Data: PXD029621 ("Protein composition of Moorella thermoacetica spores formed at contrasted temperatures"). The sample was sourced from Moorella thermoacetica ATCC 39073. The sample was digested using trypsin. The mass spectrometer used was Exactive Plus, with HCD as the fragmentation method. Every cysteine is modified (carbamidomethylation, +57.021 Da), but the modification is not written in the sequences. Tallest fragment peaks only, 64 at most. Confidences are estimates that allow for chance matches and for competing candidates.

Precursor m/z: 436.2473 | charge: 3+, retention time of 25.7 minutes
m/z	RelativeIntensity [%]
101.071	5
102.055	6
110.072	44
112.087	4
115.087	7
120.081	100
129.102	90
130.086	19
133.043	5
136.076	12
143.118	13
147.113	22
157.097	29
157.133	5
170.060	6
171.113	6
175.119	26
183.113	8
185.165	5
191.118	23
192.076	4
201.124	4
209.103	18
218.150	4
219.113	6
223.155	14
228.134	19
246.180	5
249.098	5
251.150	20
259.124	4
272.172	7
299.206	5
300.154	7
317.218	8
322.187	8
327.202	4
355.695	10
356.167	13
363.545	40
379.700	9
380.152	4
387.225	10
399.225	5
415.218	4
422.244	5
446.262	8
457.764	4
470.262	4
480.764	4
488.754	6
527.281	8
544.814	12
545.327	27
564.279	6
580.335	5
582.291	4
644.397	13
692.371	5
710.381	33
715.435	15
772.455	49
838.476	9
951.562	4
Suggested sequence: FAHLKPEH[+15.9949]IAK
Reliability: about even
Runners-up: FAHLKP[+15.9949]EHIAK (less likely)
Precursor neutral mass: 1305.720 Da
Matched peaks, assuming the first: {"120.081": "Imm-F", "129.102": "y1-H2O", "110.072": "Imm-H", "363.545": "y9(3+)", "710.381": "y6", "191.118": "a2", "147.113": "y1", "130.086": "y1-NH3", "544.814": "y9(2+)", "355.695": "y6(2+)", "387.225": "y10(3+)", "838.476": "y7", "322.187": "AHL internal", "564.279": "PEH[+15.9949]IA internal", "219.113": "b2", "102.055": "Imm-E", "488.754": "b8(2+)", "580.335": "y10(2+)", "692.371": "y6-H2O", "218.150": "y2", "201.124": "y2-NH3", "951.562": "y8"}